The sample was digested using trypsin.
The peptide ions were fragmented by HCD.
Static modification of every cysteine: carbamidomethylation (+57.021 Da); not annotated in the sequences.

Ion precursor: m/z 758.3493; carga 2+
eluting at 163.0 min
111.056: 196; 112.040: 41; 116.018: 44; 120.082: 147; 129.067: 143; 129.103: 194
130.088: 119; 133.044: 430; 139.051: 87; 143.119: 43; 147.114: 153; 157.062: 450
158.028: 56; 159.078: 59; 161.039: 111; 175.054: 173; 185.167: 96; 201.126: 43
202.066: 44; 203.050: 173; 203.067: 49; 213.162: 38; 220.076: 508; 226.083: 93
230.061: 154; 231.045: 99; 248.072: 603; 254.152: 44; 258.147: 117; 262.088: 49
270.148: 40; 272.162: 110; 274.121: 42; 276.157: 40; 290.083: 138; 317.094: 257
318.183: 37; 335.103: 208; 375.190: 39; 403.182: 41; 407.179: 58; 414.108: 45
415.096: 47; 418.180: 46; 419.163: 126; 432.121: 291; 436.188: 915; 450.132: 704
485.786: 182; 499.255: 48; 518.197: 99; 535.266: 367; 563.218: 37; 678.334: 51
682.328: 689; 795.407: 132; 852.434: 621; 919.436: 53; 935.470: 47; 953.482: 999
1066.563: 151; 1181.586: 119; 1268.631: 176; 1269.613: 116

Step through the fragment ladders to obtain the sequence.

The precursor sits at m/z 758.3493 with charge 2+, so the neutral mass is 1514.684 Da.

y ions: C-terminus first, starting mass water plus a proton (19.018):
y1 147.114: +128.096 = K
y2 276.157: +129.043 = E
y3 436.188: +160.031 = C(+57.02)
y5 682.328: +246.140 = a gap consistent with F + V
y6 795.407: +113.079 = L/I
y7 852.434: +57.027 = G
y8 953.482: +101.048 = T
y9 1066.563: +113.081 = L/I
y10 1181.586: +115.023 = D
y11 1268.631: +87.045 = S
From the last y ion to the intact peptide (MH+): 247.06 = a gap consistent with C(+57.02) + S

b series, read from the N-terminus, beginning at a proton (1.007):
b2 248.072: +247.065 = a gap consistent with C(+57.02) + S
b3 335.103: +87.031 = S
b4 450.132: +115.029 = D
b5 563.218: +113.086 = L/I

The steps fix {247.065}SDLTGL{246.140}CEK, where a mass stands for residues that they leave open. L = Leu or Ile.

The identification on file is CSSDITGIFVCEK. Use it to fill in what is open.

The gap of 247.065 is C[Carbamidomethyl]S, calculated 247.063.
The gap of 246.140 is FV, calculated 246.137.
The whole peptide comes to 1514.675 Da, against 1514.684 measured.

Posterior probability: 99%
Interpreted peaks:
  120.082 immonium F
  129.103 y1-H2O
  130.088 y1-NH3
  133.044 a1
  147.114 y1
  159.078 int. TG
  203.067 int. SD
  220.076 a2
  230.061 b2-H2O
  248.072 b2
  254.152 int. ITG-H2O
  258.147 y2-H2O
  262.088 int. CE-CO
  272.162 int. ITG
  276.157 y2
  290.083 int. CE
  317.094 b3-H2O
  318.183 int. GIF
  335.103 b3
  403.182 int. SSDI
  407.179 int. FVC
  418.180 y3-H2O
  419.163 y3-NH3
  432.121 b4-H2O
  436.188 y3
  450.132 b4
  563.218 b5
  678.334 y12++
  682.328 y5
  795.407 y6
  852.434 y7
  935.470 y8-H2O
  953.482 y8
  1066.563 y9
  1181.586 y10
  1268.631 y11